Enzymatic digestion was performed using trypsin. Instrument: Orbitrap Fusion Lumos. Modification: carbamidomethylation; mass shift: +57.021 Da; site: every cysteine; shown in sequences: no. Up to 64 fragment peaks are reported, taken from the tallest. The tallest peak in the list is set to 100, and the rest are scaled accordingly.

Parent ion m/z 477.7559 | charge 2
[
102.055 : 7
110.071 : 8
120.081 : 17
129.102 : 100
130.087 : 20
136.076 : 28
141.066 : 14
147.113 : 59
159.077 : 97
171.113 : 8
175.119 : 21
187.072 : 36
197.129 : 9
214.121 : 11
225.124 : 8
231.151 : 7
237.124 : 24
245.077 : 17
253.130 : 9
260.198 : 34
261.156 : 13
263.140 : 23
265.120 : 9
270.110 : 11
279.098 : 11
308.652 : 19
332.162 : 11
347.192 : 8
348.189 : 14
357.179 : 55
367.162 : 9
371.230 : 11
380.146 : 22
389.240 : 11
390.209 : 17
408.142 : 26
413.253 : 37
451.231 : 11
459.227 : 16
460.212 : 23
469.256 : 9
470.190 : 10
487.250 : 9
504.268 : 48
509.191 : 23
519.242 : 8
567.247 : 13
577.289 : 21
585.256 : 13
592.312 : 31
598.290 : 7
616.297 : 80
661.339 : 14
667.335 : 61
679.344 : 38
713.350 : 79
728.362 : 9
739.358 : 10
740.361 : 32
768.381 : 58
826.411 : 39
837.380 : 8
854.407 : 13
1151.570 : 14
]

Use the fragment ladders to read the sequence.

The precursor m/z of 477.7559 at charge 2+ translates to a neutral mass of 953.497 Da.

In the y series, reading runs from the C-terminus and begins at water plus a proton (19.018):
y1 147.113: +128.095 = K
y2 261.156: +114.043 = N
y3 348.189: +87.033 = S
y5 592.312: +244.123 = possibly F + P, or L/I + M
y6 679.344: +87.032 = S
y7 826.411: +147.067 = F
Interval from the last y ion to the full peptide (MH+): 128.09 = K

That gives KFS[gap 244.123]SNK; these steps do not settle the rest.

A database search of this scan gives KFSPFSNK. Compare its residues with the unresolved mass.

244.123 = PF (calculated 244.121)
Total: 953.497 Da calculated, 953.497 Da from the precursor.

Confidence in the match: 99%
Labelled peaks: y1-H2O (129.10); y1 (147.11); y7 (826.41); y6 (679.34); y5 (592.31); y1-NH3 (130.09); immonium F (120.08); y3 (348.19); y6-H2O (661.34); y2 (261.16)
Looks chimeric with: DATYDEIK, charge 2, m/z 477.72; its peaks: b2 (187.07); y2 (260.20); y3 (389.24); y4 (504.27); y5 (667.34); y6 (768.38)